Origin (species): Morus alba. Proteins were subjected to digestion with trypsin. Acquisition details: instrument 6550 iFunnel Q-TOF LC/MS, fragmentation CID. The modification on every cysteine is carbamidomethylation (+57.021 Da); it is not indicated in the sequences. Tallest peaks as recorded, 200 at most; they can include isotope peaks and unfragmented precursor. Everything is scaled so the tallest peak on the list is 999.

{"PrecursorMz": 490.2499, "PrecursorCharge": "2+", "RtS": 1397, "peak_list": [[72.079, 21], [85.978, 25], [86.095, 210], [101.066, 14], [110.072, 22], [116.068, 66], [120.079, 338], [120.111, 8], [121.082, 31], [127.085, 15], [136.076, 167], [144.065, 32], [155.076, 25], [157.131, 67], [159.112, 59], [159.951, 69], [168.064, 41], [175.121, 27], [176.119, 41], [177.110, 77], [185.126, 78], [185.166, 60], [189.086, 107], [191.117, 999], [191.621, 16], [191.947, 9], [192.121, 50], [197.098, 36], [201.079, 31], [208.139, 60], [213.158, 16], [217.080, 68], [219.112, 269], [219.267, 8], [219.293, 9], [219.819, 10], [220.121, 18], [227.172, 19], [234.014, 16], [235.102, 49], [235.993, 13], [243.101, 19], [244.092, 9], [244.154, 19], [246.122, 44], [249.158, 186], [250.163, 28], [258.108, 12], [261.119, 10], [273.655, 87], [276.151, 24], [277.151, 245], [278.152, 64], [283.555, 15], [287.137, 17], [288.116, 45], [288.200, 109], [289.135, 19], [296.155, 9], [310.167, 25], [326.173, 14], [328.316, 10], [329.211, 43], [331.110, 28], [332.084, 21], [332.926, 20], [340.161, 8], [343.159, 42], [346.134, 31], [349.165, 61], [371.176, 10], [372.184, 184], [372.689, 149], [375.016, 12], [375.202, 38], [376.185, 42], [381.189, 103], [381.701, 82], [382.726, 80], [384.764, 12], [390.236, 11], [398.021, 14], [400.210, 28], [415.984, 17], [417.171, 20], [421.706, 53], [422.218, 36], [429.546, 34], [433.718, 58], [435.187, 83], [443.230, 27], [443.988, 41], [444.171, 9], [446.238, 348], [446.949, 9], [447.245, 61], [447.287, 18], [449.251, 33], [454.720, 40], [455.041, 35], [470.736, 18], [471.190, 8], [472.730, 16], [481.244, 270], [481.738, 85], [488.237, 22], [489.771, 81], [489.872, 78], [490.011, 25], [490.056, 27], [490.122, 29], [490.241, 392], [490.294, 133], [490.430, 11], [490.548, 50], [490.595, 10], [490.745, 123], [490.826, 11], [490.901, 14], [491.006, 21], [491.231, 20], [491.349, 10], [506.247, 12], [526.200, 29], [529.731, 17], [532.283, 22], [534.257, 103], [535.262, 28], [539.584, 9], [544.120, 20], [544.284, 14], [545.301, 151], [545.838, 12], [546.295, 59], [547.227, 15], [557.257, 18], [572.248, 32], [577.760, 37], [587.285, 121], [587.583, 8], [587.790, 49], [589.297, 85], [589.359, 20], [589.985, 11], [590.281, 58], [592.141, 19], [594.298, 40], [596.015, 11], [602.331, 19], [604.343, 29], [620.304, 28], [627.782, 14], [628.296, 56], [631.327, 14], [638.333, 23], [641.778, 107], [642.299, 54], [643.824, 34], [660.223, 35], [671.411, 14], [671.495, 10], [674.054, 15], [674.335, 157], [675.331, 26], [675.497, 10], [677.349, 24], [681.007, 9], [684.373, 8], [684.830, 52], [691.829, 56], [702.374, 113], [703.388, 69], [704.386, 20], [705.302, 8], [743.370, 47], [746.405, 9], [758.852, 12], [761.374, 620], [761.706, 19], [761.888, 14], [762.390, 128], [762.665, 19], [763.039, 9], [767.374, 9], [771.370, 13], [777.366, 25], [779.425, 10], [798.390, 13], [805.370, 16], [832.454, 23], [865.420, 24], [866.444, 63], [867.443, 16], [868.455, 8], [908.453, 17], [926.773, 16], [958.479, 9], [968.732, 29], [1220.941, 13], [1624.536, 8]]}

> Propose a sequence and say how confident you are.
AFSEVAAER (confidence 0.90)

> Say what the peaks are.
72.079 is imm. V | 120.079 is imm. F | 121.082 is imm. F+i | 175.121 is y1 | 189.086 is int(SE-CO) | 191.117 is a2 | 192.121 is a2+i | 217.080 is int(SE) | 219.112 is b2 | 287.137 is y2-NH3 | 372.184 is y7-H2O²⁺ | 372.689 is y7-H2O²⁺+i | 375.202 is y3 | 381.189 is y7²⁺ | 417.171 is b4-H2O | 435.187 is b4 | 446.238 is y4 | 447.245 is y4+i | 454.720 is y8²⁺ | 481.244 is parent-H2O²⁺ | 481.738 is parent-NH3²⁺ | 534.257 is b5 | 535.262 is b5+i | 545.301 is y5 | 587.285 is b6-H2O | 674.335 is y6 | 743.370 is y7-H2O | 761.374 is y7 | 805.370 is b8 | 908.453 is y8

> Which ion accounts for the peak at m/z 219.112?
The m/z 219.112 peak is b2, meaning the first 2 residues (AF), charge 1+.

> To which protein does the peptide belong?
TOM1-like protein 2 (L484_019679, W9QN04, Morus notabilis), residues 118 to 126.